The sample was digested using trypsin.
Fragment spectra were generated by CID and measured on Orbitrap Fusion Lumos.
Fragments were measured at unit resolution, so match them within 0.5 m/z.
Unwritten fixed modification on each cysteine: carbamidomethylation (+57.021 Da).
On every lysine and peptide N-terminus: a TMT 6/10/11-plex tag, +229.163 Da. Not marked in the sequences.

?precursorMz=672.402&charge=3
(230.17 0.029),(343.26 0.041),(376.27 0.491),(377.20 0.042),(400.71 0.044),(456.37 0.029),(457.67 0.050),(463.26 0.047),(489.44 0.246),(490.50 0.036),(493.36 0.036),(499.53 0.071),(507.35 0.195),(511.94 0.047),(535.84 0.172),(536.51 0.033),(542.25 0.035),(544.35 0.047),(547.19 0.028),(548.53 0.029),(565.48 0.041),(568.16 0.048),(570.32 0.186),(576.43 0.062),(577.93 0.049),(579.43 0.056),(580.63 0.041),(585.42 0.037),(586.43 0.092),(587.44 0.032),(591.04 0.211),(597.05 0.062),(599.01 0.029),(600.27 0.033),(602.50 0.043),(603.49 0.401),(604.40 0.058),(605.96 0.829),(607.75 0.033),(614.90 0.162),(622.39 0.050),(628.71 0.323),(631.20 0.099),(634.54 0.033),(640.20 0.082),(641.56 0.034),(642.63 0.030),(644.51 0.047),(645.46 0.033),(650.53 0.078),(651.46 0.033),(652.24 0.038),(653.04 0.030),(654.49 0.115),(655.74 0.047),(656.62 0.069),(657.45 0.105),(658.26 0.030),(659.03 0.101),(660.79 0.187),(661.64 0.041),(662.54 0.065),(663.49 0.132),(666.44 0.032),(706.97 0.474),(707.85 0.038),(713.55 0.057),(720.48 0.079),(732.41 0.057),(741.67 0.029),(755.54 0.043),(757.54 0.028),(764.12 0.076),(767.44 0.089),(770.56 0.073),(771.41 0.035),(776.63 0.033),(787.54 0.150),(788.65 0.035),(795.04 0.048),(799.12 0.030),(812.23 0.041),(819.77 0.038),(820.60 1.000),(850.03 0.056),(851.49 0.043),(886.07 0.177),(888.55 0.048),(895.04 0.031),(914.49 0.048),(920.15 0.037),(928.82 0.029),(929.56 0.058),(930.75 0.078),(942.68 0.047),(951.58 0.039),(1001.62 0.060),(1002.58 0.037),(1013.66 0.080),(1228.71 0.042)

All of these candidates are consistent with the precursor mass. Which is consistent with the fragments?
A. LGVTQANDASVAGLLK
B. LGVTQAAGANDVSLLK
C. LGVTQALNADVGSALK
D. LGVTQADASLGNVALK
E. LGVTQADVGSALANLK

Answer E: LGVTQADVGSALANLK. Match counts for b and y ions: 10 for A, 11 for B, 8 for C, 10 for D and 14 for E.

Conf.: very high, 99%
Interpreted peaks: 343.26 is b1+; 376.27 is y1+; 377.20 is y1+ iso1; 489.44 is y2+; 490.50 is y2+ iso1; 507.35 is b8++; 535.84 is b9++; 570.32 is b10-H2O++; 585.42 is y3-H2O+; 586.43 is y3-NH3+; 587.44 is y3-NH3+ iso1; 603.49 is y3+; 604.40 is y3+ iso1; 605.96 is b11-H2O++; 614.90 is b11++; 644.51 is y11++; 657.45 is y4-NH3+; 658.26 is y4-NH3+ iso1; 706.97 is b13++; 770.56 is y5-NH3+; 771.41 is y5-NH3+ iso1; 787.54 is y5+; 788.65 is y5+ iso1; 820.60 is b15++; 914.49 is b7+; 1013.66 is b8+; 1228.71 is b11+